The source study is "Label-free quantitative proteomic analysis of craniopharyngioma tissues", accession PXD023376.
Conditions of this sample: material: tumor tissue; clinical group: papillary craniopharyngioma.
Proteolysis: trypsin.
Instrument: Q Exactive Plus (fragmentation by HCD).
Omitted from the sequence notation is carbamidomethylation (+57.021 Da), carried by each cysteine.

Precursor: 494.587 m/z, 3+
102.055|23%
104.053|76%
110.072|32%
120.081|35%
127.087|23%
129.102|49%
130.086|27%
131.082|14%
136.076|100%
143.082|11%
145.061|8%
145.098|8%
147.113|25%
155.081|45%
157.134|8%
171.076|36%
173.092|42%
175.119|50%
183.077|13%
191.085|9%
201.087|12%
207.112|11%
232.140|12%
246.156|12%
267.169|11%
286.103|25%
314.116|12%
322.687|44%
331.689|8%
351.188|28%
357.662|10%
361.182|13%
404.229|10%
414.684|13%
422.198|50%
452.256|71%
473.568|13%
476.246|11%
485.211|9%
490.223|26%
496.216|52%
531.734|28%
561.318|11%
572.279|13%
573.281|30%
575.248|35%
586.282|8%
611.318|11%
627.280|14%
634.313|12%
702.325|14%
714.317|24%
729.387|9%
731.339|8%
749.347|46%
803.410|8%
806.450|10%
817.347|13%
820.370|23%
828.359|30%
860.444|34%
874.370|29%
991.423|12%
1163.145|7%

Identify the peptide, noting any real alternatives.
RHGPLTADGTTEAR (almost certain)

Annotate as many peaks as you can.
| m/z | ion |
|---|---|
| 175.119 | y1 |
| 749.347 | y7 |
| 322.687 | b6-H2O++ |
| 110.072 | imm. H |
| 351.188 | b3 |
| 820.370 | y8 |
| 102.055 | imm. E |
| 634.313 | y6 |
| 246.156 | y2 |
| 476.246 | y4 |
| 561.318 | b5 |
| 331.689 | b6++ |
| 731.339 | y7-H2O |
| 586.282 | y12-NH3++ |

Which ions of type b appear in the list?
b3, b5 and b6.

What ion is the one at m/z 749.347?
m/z 749.347 = y7; the last 7 residues (DGTTEAR), charge 1+.